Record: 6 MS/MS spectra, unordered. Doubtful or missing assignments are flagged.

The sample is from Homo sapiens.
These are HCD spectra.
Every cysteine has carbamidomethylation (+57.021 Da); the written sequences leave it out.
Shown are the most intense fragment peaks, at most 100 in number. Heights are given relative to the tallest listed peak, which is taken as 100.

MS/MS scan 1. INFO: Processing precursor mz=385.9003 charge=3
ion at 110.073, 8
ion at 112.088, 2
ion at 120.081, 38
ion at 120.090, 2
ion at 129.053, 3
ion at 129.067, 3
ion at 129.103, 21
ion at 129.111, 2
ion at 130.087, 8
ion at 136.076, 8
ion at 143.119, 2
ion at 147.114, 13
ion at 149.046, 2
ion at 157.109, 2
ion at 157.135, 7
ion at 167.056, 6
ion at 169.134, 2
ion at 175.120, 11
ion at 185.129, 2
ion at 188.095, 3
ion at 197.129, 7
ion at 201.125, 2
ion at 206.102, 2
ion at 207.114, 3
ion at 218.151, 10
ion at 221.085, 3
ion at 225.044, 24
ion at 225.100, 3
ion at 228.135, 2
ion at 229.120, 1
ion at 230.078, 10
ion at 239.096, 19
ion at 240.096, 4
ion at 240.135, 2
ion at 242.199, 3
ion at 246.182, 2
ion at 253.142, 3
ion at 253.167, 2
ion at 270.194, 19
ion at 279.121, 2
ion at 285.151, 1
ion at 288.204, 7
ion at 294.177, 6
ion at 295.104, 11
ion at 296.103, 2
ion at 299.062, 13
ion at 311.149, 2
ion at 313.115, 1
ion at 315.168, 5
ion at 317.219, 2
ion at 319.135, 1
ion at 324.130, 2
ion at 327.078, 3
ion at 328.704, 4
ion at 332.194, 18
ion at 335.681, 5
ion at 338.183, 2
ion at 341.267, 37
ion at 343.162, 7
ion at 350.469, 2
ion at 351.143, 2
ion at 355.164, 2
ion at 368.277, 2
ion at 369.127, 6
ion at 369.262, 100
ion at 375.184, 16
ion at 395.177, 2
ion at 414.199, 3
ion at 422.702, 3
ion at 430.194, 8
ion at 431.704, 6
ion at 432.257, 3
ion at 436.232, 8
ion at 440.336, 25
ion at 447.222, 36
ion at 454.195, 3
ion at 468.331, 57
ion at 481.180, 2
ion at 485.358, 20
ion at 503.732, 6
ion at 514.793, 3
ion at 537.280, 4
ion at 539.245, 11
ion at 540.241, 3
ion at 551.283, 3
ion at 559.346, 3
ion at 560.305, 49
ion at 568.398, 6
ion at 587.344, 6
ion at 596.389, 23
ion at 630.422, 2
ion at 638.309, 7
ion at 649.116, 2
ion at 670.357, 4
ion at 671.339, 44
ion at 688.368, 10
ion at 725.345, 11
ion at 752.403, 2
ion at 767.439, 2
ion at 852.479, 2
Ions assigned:
112.088	R-NH3 immonium
129.103	y1-H2O
130.087	y1-NH3
147.114	y1
201.125	y2-NH3
218.151	y2
228.135	VQ internal
229.120	ID internal
230.078	DN internal
242.199	a2
253.167	b2-NH3
270.194	b2
315.168	y3-NH3
332.194	y3
335.681	y6-H2O++
341.267	a3
343.162	IDN internal
369.262	b3
414.199	IDNA internal
430.194	y4-NH3
440.336	a4
447.222	y4
468.331	b4
560.305	y5
568.398	a5
596.389	b5
670.357	y6-H2O
671.339	y6-NH3
688.368	y6
Candidate peptides:
1) RLVVQIDNAK 99%
Mass error: +1.7 ppm
Bonds covered: 8 of 9

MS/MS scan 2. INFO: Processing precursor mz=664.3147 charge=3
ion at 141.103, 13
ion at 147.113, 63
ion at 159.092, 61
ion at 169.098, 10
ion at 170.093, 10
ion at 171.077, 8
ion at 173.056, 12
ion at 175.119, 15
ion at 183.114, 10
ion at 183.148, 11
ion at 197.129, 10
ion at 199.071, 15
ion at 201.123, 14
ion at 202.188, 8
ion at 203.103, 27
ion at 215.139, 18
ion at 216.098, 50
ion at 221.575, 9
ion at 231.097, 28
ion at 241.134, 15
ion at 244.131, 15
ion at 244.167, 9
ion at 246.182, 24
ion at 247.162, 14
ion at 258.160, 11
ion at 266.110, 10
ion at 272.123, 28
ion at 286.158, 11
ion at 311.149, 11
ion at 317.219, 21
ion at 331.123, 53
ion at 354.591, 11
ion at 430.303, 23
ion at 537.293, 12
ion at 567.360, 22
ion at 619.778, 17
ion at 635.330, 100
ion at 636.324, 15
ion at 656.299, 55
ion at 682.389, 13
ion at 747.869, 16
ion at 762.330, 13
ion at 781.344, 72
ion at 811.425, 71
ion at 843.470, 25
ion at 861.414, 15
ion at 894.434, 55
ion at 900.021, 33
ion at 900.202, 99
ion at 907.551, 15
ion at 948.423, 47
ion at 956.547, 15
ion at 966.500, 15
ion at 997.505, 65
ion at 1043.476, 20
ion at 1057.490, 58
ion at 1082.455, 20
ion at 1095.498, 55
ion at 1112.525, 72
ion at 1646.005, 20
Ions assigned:
147.113	y1
159.092	W immonium
246.182	y2
317.219	y3
331.123	TND internal
430.303	y4
567.360	y5
682.389	y6
811.425	y7
997.505	y8
1095.498	y9-NH3
1112.525	y9
Candidate peptides:
1) FCKN[Deamidated]LTNDWEDHLAVK 50%
2) FCKNLTN[Deamidated]DWEDHLAVK 45%

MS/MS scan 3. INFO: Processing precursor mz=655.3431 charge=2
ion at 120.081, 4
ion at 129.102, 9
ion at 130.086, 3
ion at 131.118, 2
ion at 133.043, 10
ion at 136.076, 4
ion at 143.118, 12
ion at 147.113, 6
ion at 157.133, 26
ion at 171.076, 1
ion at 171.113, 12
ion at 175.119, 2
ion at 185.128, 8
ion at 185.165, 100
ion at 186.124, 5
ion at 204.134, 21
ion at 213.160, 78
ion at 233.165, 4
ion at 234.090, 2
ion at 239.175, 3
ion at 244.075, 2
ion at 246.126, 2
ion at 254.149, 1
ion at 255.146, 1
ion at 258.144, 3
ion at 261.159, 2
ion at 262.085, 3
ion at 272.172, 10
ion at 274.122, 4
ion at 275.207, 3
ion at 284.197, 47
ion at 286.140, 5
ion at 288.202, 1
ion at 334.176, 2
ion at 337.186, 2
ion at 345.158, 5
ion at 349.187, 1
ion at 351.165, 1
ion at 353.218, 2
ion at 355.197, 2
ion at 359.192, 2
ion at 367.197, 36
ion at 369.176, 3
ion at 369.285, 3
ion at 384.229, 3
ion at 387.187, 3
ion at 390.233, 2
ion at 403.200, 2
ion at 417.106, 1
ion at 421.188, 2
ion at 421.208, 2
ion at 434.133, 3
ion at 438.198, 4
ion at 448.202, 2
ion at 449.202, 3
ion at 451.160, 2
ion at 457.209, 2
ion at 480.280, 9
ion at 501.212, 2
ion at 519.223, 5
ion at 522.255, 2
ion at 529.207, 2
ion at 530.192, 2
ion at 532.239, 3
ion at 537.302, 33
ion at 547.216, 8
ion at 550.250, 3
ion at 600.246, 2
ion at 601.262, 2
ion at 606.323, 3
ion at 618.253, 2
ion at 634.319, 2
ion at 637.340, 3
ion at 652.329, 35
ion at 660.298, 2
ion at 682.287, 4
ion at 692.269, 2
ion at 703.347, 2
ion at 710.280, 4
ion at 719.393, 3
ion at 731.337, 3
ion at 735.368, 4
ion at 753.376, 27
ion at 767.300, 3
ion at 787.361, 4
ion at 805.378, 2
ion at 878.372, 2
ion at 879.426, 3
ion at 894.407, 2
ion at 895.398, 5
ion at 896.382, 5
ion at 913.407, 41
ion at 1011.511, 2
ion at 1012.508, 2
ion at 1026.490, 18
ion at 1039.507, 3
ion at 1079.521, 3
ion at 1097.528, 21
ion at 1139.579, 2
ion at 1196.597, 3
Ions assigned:
129.102	y1-H2O
130.086	y1-NH3
133.043	C(cam) immonium
136.076	Y immonium
143.118	VA-CO internal
147.113	y1
157.133	AI-CO internal
171.113	VA internal
185.128	AI internal
185.165	a2
186.124	y2-H2O
204.134	y2
213.160	b2
234.090	CT-CO internal
244.075	CT-H2O internal
246.126	IC-CO internal
262.085	CT internal
274.122	IC internal
284.197	b3
286.140	N[Deamidated]GL internal
334.176	GLY internal
345.158	AIC internal
349.187	y3-H2O
367.197	y3
387.187	TN[Deamidated]GL internal
434.133	CTN[Deamidated]G internal
448.202	y8-H2O++
449.202	N[Deamidated]GLY internal
457.209	y8++
480.280	y4
537.302	y5
652.329	y6
735.368	y7-H2O
753.376	y7
895.398	y8-H2O
896.382	y8-NH3
913.407	y8
1026.490	y9
1079.521	y10-H2O
1097.528	y10
1196.597	y11
Candidate peptides:
1) IVAICTN[Deamidated]GLYGK 99%
Mass error: -2.4 ppm
Bonds covered: 11 of 11

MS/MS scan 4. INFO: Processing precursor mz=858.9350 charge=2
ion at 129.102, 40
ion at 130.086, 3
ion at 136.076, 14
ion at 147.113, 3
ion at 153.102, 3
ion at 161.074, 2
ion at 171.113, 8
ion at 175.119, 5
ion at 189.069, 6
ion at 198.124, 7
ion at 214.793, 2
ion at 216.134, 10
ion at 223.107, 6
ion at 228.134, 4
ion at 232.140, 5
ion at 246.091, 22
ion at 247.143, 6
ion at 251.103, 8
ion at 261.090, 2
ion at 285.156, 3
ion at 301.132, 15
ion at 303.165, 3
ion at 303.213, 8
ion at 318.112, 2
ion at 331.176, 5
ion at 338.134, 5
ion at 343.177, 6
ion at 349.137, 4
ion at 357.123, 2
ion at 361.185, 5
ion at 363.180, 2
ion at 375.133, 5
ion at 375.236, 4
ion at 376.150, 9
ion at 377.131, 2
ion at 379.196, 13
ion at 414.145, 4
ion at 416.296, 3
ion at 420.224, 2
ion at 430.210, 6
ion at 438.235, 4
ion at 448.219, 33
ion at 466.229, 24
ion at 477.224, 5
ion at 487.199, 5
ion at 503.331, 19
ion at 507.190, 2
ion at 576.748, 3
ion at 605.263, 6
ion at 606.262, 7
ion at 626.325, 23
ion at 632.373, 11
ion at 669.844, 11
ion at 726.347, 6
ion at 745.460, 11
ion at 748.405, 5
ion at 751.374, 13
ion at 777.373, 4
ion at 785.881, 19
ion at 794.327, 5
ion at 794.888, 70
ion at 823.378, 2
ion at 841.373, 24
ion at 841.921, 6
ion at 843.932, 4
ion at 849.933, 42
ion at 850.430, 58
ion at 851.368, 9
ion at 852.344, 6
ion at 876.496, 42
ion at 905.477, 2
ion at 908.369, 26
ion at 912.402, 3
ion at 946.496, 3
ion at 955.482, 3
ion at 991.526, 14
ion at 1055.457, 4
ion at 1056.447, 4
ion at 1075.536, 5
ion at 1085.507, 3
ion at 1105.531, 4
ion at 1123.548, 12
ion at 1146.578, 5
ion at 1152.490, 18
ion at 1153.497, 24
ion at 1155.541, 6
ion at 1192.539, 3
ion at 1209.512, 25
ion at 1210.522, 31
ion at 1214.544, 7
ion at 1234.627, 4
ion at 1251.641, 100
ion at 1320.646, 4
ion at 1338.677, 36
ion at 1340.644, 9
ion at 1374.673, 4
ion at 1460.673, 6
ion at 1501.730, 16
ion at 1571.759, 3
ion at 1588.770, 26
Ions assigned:
129.102	y1-H2O
130.086	y1-NH3
136.076	Y immonium
147.113	y1
198.124	b2-H2O
216.134	b2
223.107	SY-CO internal
251.103	SY internal
303.213	y2
338.134	SYS internal
361.185	b3-H2O
376.150	PYD internal
379.196	b3
416.296	y3
438.235	a4
448.219	b4-H2O
466.229	b4
503.331	y4
507.190	PYDM internal
626.325	y10++
632.373	y5
669.844	y11++
726.347	b6
745.460	y6
751.374	y12++
777.373	b13-NH3++
785.881	b13++
794.888	y13++
841.373	b7
849.933	precursor-H2O++
850.430	precursor-NH3++
876.496	y7
991.526	y8
1085.507	b9
1214.544	b10
1234.627	y10-NH3
1251.641	y10
1338.677	y11
1501.730	y12
1571.759	y13-NH3
1588.770	y13
Candidate peptides:
1) KSYSPYDMLESIRK 99%
Mass error: +0.1 ppm
Bonds covered: 12 of 13

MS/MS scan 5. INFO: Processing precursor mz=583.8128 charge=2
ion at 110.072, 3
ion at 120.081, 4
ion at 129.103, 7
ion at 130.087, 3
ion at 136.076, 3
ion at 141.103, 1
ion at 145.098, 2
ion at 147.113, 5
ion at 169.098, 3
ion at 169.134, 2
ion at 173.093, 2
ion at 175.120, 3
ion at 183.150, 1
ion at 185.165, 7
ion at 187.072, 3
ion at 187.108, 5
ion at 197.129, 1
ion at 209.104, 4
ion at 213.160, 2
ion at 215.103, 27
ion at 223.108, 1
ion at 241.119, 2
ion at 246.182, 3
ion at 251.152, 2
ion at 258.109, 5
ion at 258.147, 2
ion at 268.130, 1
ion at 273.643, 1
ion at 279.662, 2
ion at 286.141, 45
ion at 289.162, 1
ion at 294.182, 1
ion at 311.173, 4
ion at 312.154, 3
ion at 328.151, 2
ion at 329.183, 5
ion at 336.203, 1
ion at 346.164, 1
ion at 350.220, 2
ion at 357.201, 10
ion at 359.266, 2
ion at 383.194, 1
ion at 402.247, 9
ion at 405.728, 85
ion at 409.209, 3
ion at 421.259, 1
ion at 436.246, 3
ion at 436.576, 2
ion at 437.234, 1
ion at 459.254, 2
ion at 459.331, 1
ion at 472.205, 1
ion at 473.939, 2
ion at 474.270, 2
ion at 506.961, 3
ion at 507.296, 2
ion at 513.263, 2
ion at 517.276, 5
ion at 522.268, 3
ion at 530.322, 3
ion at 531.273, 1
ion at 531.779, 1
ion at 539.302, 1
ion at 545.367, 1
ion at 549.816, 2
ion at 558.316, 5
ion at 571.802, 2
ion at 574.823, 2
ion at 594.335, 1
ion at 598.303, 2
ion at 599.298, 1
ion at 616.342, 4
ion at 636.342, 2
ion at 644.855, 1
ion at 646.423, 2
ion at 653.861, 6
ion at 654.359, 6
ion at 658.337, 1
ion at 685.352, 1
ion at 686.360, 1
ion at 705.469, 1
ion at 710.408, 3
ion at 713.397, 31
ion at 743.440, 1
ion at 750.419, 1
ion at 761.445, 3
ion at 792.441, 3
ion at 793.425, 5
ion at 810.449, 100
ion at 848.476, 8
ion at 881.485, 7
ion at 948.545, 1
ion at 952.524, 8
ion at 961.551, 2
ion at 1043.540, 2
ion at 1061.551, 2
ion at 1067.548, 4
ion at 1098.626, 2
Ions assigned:
141.103	AP-CO internal
169.098	AP internal
169.134	PV-CO internal
175.120	y1
187.072	DA internal
187.108	a2
197.129	PV internal
215.103	b2
258.109	DAA internal
258.147	a3
268.130	b3-H2O
286.141	b3
289.162	y2
294.182	PPV internal
312.154	PVD internal
357.201	y6++
402.247	y3
405.728	y7++
409.209	PPVD internal
517.276	y4
616.342	y5
713.397	y6
792.441	y7-H2O
793.425	y7-NH3
810.449	y7
881.485	y8
952.524	y9
1067.548	y10
Candidate peptides:
1) VDAAPPVDLNR 99%
Mass error: +1.6 ppm
Bonds covered: 10 of 10

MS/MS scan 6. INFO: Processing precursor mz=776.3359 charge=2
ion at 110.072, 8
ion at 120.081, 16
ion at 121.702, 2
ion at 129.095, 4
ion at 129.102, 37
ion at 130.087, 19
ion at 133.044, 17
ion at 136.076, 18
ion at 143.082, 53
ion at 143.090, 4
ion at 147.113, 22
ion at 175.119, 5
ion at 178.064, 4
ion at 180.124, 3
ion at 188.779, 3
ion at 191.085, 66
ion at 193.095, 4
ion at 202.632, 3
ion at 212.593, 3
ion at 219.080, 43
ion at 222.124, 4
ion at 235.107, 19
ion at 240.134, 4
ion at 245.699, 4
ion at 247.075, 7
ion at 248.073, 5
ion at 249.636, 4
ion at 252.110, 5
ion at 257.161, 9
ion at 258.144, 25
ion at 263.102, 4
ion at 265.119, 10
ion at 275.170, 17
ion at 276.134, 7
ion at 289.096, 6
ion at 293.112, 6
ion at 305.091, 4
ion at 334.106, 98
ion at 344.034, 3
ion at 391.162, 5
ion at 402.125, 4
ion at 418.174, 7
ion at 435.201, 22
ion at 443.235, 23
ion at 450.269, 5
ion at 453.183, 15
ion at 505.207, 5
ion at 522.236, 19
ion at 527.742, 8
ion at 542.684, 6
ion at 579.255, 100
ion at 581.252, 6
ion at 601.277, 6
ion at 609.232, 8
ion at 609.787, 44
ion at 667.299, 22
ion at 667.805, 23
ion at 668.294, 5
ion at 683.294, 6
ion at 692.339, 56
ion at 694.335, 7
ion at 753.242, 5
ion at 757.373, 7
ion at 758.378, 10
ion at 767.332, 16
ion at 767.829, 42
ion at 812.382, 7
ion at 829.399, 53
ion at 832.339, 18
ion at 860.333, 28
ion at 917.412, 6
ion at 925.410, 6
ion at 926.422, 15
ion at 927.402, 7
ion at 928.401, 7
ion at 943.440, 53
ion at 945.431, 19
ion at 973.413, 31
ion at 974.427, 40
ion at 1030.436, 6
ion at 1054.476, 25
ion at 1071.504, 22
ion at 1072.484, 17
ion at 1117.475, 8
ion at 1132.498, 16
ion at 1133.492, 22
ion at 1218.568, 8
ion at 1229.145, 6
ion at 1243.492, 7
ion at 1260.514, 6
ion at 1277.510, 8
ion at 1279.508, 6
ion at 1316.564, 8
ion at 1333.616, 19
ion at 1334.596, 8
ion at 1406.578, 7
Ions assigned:
110.072	H immonium
120.081	F immonium
129.102	y1-H2O
130.087	y1-NH3
133.044	C(cam) immonium
147.113	y1
191.085	a2
219.080	b2
235.107	DF-CO internal
247.075	MD internal
252.110	NH internal
257.161	y2-H2O
258.144	y2-NH3
263.102	DF internal
275.170	y2
276.134	FQ internal
289.096	CQ internal
305.091	GSC internal
334.106	b3
391.162	DFQ internal
418.174	y3-NH3
435.201	y3
505.207	y4-NH3
522.236	y4
527.742	y9-NH3++
579.255	y5
601.277	y10-NH3++
609.232	b5
609.787	y10++
667.299	y11++
667.805	y11++ isotope
692.339	y6
767.332	precursor-H2O++
767.829	precursor-NH3++
812.382	y7-NH3
829.399	y7
832.339	a7
860.333	b7
926.422	y8-NH3
943.440	y8
973.413	b8
1030.436	b9
1054.476	y9-NH3
1071.504	y9
1117.475	b10
1218.568	y10
1277.510	b11
1316.564	y11-NH3
Candidate peptides:
1) SMDFQNHLGSCQK 99%
Mass error: -2.2 ppm
Bonds covered: 11 of 12